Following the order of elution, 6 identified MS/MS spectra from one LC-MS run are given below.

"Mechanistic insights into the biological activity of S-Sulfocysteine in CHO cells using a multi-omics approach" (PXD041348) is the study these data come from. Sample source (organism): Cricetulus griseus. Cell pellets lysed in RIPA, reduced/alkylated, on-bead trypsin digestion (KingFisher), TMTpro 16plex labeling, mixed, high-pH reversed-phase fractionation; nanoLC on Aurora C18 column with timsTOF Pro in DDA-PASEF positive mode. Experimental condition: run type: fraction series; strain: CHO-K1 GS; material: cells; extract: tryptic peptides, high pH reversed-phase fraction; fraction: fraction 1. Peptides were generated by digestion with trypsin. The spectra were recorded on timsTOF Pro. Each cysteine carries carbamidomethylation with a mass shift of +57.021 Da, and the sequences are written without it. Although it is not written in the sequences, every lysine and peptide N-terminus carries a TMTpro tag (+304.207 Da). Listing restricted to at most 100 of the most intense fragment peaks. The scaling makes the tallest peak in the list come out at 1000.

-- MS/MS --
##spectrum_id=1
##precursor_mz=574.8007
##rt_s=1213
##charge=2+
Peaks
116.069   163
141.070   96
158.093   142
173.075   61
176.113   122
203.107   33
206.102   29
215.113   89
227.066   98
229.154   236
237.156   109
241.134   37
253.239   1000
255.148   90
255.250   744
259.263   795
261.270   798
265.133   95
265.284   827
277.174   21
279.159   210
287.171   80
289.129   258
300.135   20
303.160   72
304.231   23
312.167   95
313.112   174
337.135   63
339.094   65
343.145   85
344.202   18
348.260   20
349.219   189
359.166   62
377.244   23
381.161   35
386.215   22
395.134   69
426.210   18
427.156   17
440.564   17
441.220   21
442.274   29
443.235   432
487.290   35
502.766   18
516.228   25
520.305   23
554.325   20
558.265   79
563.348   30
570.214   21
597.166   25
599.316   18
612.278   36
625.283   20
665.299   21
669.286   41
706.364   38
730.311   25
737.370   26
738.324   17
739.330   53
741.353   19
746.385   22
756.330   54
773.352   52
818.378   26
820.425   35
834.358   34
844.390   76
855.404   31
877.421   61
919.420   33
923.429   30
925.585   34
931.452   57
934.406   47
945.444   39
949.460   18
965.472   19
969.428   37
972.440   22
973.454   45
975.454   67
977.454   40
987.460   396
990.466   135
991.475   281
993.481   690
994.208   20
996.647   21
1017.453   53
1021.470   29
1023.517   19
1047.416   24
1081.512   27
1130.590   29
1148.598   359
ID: ASGADGGGPR
Match confidence: probable, 90%
Chemical formula: C40[13C]7H78N14[15N]2O17; Mass error: -3.3 ppm; Bonds covered: 7 of 9; Precursor neutral mass: 1147.587 Da
Peak annotations:
386.22  y4
443.24  y5
558.27  y6
773.35  y9
520.31  b3
706.36  b5
820.43  b7
877.42  b8
158.09  y1-17
255.15  y2-17
312.17  y3-17
426.21  y5-17
612.28  y7-17
669.29  y8-17
756.33  y9-17
348.26  a1
1148.60  prec

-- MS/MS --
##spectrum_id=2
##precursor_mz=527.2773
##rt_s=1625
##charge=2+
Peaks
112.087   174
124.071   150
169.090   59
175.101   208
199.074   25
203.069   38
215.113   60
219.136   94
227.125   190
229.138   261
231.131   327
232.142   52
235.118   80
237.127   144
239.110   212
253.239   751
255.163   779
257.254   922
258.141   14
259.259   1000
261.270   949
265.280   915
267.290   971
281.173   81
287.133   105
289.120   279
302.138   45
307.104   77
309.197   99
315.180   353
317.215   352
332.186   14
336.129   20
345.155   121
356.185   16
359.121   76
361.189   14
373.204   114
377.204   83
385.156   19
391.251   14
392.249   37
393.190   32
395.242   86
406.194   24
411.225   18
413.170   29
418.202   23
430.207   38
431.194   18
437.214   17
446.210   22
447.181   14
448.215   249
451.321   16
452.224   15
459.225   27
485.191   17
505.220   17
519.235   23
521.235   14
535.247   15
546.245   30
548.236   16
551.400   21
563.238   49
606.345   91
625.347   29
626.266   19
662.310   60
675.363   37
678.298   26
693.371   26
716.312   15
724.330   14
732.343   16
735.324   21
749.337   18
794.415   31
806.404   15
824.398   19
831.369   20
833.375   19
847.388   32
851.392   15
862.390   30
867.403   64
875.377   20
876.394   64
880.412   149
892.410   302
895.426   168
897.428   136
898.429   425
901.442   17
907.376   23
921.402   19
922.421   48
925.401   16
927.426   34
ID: SVDSEGR
Match confidence: probable, 90%
Chemical formula: C36[13C]7H73N11[15N]2O17; Mass error: -2.1 ppm; Bonds covered: 5 of 6; Precursor neutral mass: 1052.540 Da
Peak annotations:
232.14  y2
361.19  y3
448.22  y4
563.24  y5
662.31  y6
392.25  b1
606.35  b3
693.37  b4
215.11  y2-17
430.21  y4-18
431.19  y4-17
675.36  b4-18
112.09  imm. R-17

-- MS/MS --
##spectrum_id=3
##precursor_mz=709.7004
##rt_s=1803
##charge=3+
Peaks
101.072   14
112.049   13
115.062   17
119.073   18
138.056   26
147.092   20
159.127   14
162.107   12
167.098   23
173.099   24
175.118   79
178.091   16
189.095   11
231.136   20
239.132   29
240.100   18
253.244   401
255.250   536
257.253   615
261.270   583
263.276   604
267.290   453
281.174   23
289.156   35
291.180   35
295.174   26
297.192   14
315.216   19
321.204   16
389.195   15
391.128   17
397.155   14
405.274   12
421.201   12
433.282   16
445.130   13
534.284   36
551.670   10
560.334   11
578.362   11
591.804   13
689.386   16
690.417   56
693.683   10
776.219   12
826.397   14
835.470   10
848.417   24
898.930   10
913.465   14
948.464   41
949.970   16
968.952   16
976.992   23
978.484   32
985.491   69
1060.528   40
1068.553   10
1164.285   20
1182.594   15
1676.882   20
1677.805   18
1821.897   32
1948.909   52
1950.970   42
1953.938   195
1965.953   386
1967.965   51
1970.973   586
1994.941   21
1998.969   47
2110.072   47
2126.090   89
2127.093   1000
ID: QQQQQDSEEKDR
Match confidence: probable, 90%
Chemical formula: C74[13C]14H145N23[15N]4O33; Mass error: -2.6 ppm; Bonds covered: 4 of 11; Precursor neutral mass: 2126.079 Da
Peak annotations:
175.12  y1
534.28  y6^2
1182.59  y7
591.80  y7^2
689.39  b3
1060.53  b6
976.99  b11^2
1677.81  y11-17
405.27  a1
2127.09  prec
101.07  imm. Q

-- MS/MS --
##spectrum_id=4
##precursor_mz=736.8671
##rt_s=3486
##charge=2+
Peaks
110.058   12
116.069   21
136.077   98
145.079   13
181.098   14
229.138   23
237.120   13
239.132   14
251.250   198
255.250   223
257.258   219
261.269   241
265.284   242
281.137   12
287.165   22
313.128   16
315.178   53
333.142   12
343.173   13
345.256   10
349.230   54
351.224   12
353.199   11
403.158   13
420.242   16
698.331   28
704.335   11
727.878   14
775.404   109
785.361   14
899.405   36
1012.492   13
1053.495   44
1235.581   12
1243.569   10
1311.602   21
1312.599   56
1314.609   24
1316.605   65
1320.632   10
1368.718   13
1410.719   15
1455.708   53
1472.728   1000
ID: DYDSNLNATR
Match confidence: probable, 90%
Chemical formula: C55[13C]7H98N16[15N]2O23; Mass error: -2.1 ppm; Bonds covered: 5 of 9; Precursor neutral mass: 1471.720 Da
Peak annotations:
775.40  y7
1053.50  y9
420.24  b1
698.33  b3
785.36  b4
899.41  b5
1012.49  b6
1472.73  prec
136.08  imm. Y

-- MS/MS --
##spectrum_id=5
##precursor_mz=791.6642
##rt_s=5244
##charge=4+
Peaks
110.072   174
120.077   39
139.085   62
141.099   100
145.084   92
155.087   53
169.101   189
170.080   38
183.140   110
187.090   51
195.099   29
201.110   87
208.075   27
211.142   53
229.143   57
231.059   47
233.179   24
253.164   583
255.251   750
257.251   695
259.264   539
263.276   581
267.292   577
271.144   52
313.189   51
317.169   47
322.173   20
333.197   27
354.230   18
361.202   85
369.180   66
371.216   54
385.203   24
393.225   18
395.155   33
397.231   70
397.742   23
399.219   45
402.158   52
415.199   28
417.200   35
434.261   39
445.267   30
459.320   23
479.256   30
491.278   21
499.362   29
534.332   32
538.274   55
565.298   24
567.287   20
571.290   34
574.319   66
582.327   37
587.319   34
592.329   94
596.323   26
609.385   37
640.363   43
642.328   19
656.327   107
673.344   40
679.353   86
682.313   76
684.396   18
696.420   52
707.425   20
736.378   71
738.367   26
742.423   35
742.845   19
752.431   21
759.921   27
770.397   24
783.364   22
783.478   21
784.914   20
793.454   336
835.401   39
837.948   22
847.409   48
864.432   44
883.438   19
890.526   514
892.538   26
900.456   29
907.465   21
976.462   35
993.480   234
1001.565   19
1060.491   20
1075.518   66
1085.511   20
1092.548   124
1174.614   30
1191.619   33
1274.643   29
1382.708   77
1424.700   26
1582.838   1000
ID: DATSGQEVVTAGATPAAAGEGQPPSTGK
Match confidence: probable, 90%
Chemical formula: C121[13C]14H221N33[15N]4O49; Mass error: -0.4 ppm; Bonds covered: 11 of 27; Precursor neutral mass: 3162.628 Da
Peak annotations:
609.39  y3
696.42  y4
890.53  y6
491.28  b2
592.33  b3
679.35  b4
736.38  b5
864.43  b6
993.48  b7
1092.55  b8
1191.62  b9
1001.57  y7-17
574.32  b3-18
847.41  b6-17
976.46  b7-17
1075.52  b8-17
1274.64  b10-18

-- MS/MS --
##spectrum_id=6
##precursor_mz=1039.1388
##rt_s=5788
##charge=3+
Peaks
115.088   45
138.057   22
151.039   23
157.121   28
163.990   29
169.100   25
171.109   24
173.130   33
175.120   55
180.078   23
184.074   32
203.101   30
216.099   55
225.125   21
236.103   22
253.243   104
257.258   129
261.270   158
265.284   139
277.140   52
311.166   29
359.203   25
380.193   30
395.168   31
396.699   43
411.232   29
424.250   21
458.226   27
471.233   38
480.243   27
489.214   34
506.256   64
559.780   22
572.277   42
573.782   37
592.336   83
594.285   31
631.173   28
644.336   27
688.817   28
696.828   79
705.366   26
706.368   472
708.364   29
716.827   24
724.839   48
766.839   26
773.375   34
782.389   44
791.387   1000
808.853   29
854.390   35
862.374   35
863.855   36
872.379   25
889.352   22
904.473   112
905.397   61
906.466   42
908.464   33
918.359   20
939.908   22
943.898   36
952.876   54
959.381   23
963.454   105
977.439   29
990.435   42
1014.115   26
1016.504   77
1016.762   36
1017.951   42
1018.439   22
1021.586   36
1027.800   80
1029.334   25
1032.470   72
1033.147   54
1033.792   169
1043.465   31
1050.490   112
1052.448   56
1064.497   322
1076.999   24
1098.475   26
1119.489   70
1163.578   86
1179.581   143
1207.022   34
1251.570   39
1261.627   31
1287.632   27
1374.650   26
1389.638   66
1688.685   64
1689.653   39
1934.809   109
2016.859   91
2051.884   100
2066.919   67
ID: EGTNPCSINNGDCSQLCLPTSETTR
Match confidence: probable, 90%
Chemical formula: C117[13C]7H204N36[15N]2O49S3; Mass error: -1.0 ppm; Bonds covered: 10 of 24; Precursor neutral mass: 3114.395 Da
Peak annotations:
175.12  y1
506.26  y4
791.39  y7
904.47  y8
1064.50  y9
1077.00  y19^2
592.34  b3
706.37  b4
963.45  b6
1050.49  b7
1163.58  b8
2051.88  b16
359.20  y3-18
773.38  y7-18
1287.63  y11-18
1934.81  y17-18
1032.47  b7-18
1374.65  b10-17
1033.15  prec-18^3
203.10  TT internal
216.10  TN internal
489.21  CSQL internal